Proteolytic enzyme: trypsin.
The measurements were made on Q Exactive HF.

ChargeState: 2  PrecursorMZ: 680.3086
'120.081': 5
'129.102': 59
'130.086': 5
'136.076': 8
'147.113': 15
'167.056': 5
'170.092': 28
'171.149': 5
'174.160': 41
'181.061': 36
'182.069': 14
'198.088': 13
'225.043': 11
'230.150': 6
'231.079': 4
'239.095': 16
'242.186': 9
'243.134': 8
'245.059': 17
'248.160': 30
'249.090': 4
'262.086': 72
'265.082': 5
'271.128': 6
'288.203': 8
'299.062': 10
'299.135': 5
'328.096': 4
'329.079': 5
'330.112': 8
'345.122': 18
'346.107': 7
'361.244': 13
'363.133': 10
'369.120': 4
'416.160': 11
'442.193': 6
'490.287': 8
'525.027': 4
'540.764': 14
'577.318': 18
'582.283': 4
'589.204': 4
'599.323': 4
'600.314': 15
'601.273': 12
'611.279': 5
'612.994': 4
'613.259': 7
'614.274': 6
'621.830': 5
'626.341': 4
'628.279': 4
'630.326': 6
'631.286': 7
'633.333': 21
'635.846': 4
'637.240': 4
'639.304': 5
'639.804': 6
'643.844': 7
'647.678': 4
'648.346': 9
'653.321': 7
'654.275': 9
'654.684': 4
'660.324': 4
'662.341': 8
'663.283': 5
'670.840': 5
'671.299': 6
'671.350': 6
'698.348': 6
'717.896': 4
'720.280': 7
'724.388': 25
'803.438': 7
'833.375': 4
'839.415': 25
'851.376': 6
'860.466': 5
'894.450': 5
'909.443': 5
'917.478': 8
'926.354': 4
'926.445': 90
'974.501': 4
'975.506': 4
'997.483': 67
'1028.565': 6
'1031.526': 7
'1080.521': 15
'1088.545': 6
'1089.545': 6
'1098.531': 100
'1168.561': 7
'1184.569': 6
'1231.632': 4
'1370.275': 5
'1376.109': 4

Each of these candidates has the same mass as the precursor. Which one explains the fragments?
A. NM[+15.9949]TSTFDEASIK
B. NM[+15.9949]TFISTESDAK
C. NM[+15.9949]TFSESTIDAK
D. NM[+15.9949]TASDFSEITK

Candidate D. Count of matched b and y ions: 6 for A, 5 for B, 5 for C and 12 for D.

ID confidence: 99%
What each peak is: 147.113 [y1], 248.160 [y2], 361.244 [y3], 490.287 [y4], 577.318 [y5], 724.388 [y6], 839.415 [y7], 926.445 [y8], 997.483 [y9], 1098.531 [y10], 262.086 [b2], 363.133 [b3], 129.102 [y1-H2O], 130.086 [y1-NH3], 230.150 [y2-H2O], 1080.521 [y10-H2O], 540.764 [y10-H2O 2+], 198.088 [b2-CH4SO], 245.059 [b2-NH3], 299.135 [b3-CH4SO], 345.122 [b3-H2O], 346.107 [b3-NH3], 416.160 [b4-H2O], 671.299 [precursor-H2O 2+], 231.079 [int M[+15.9949]T-H2O], 243.134 [int EI], 249.090 [int M[+15.9949]T], 120.081 [Imm-F]